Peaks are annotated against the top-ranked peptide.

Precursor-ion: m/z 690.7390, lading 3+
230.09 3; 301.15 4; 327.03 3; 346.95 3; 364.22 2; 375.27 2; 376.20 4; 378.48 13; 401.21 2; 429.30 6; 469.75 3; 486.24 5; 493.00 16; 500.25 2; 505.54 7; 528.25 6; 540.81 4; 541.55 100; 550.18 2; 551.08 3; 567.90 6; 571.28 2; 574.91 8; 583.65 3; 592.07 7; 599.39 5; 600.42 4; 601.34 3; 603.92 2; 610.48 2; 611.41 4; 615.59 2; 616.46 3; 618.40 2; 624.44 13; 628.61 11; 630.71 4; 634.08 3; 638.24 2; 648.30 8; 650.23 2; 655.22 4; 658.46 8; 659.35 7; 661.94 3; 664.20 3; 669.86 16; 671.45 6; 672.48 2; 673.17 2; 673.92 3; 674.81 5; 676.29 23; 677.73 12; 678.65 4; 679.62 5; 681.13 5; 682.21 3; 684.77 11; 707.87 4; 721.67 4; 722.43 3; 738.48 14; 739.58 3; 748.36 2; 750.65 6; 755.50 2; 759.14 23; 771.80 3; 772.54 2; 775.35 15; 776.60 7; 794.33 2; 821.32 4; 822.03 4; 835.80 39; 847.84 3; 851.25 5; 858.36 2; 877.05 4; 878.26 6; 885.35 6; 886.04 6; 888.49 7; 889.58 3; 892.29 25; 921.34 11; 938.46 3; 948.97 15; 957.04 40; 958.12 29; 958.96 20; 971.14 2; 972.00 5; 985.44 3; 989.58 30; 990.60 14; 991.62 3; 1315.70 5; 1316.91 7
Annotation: 628.61 y5; 775.35 y6; 888.49 y7; 989.58 y8; 1315.70 y12; 658.46 y12++; 301.15 b1; 429.30 b2; 528.25 b3; 599.39 b4; 755.50 b5; 378.48 b5++; 541.55 b9++; 835.80 b14++; 892.29 b15++; 948.97 b16++; 738.48 b5-NH3; 684.77 prec-H2O+++; 739.58 b5-NH3 iso1; 889.58 y7 iso1; 990.60 y8 iso1
Top hit: [+229.1629]-AQVARPGGDTIFGK[+42.0106]IIR (very high)
Chemical formula: C90[13C]4H157N26[15N]O25; Error: +0.2 ppm; Intensity explained: 42%; Bond coverage: 12 of 16; From protein: Adenosine 5'-monophosphoramidase HINT1 (HINT1, P49773); Species: Homo sapiens; Order not fixed by the main ion series: P6-D9, G13-K14

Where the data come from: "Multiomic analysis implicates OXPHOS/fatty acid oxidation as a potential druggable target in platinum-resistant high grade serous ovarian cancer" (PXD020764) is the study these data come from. This sample is of Homo sapiens origin. Paired high grade serous ovarian cancer cell lines taken from three patients before and after acquiring platinum resistance were treated with carboplatin (8 and 24 hours) or vehicle, in biological triplicate, and profiled by multiomics to find pathways linked to resistance. These runs are the acetylome of the cell lines, multiplexed as six TMT-10plex groups, each with a pooled bridge channel. Conditions of this sample: material: cells; health: high grade serous ovarian cancer; extract: acetyl-lysine peptide enrichment (acetylome); multiplexed conditions: cell line pairs (platinum-sensitive and resistant), carboplatin 8 h, 24 h or vehicle, plus bridge channel. The proteins underwent trypsin digestion. Spectra were acquired by CID fragmentation; the instrument was Orbitrap Fusion. Fragment tolerance: 0.5 m/z.